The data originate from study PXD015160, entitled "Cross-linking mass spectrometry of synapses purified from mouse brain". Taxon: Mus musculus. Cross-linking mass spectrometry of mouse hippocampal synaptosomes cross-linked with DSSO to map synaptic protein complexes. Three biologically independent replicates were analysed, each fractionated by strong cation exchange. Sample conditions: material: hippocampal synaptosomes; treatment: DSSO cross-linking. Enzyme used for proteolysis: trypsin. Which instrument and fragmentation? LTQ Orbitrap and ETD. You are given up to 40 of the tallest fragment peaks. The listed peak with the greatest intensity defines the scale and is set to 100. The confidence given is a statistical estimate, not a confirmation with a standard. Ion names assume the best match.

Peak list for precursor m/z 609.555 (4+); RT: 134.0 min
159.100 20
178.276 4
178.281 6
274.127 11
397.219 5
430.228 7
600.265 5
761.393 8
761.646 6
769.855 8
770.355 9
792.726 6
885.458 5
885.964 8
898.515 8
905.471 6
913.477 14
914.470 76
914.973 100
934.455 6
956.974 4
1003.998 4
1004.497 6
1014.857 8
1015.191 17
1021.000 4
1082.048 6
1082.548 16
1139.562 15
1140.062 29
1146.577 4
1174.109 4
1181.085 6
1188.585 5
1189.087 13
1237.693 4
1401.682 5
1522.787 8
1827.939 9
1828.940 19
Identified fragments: 159.100 (z1); 274.127 (z2); 430.228 (z3); 600.265 (z9 2+); 769.855 (z12 2+); 397.219 (c3); 898.515 (c7); 1237.693 (c10); 1003.998 (c16 2+); 1082.048 (c17 2+); 1139.562 (c18 2+); 770.355 (z12 2+ isotope); 1004.497 (c16 2+ isotope); 1082.548 (c17 2+ isotope); 1140.062 (c18 2+ isotope)
First choice: (+42.01)-SLHQFLLEPITC(+57.02)HAWNRDR - 90%
Theoretical neutral mass: 2434.1964 Da
Intensity explained: 31%
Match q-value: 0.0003
Observed mass: 2434.191 Da
Order taken from the database: S1-H3, Q4-L7, E8-I10, T11-N16